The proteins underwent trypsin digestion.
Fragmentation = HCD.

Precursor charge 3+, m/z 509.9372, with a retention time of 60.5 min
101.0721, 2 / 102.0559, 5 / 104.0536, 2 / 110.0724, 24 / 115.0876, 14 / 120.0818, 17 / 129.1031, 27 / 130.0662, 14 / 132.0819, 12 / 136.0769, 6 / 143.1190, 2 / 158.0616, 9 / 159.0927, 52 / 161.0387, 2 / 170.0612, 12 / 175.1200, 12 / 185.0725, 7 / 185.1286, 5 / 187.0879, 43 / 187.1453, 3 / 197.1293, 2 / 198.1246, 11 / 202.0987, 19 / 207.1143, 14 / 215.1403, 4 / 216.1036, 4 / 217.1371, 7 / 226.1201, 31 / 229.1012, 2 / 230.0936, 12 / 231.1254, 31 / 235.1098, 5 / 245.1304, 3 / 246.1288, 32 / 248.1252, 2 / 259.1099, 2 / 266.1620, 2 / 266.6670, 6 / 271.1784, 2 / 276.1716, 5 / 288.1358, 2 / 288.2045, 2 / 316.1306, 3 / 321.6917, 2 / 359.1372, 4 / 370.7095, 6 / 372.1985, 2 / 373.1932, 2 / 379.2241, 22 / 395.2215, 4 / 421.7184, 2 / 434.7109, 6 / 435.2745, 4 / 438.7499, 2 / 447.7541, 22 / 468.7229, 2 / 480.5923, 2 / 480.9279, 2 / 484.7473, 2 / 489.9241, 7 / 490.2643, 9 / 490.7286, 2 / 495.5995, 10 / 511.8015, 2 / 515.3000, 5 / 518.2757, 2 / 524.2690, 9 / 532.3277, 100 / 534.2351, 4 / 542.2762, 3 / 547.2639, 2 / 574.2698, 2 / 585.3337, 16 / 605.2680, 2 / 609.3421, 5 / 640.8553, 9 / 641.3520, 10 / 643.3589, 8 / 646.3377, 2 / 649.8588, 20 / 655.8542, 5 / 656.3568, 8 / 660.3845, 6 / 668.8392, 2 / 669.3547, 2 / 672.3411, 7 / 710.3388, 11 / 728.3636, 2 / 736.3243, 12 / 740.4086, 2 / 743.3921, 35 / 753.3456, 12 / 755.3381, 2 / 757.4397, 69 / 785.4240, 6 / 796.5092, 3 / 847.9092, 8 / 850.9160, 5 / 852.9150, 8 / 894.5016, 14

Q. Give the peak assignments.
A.
101.0721	imm. Q
102.0559	imm. E
110.0724	imm. H
120.0818	imm. F
159.0927	imm. W
175.1200	y1
198.1246	internal PQ-28
202.0987	a1
217.1371	internal PF-28
226.1201	internal PQ
230.0936	b1
245.1304	internal PF
266.1620	internal KH
266.6670	y4^2
271.1784	y2-17
276.1716	internal FK
288.2045	y2
359.1372	b2
370.7095	y6-17^2
379.2241	y6^2
434.7109	b6^2
435.2745	y3
447.7541	y7^2
511.8015	y8^2
515.3000	y4-17
532.3277	y4
542.2762	internal EFKH
547.2639	b8^2
585.3337	y9^2
640.8553	y10-18^2
641.3520	y10-18^2 isotope
643.3589	y5-17
649.8588	y10^2
660.3845	y5
740.4086	y6-17
753.3456	b5-18
757.4397	y6
894.5016	y7

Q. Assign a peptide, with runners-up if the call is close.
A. [Carbamyl]-WEFKHPQPFLR
Match probability: 99%

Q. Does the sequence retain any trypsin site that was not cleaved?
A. 1 skipped, after K4.

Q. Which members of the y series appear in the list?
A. y1, y2, y3, y4, y5, y6, y7, y8, y9 and y10.

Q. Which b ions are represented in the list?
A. b1, b2, b6 and b8.

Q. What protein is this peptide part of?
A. Bifunctional glutamate/proline--tRNA ligase (EPRS1, P07814), residues 1153 to 1163.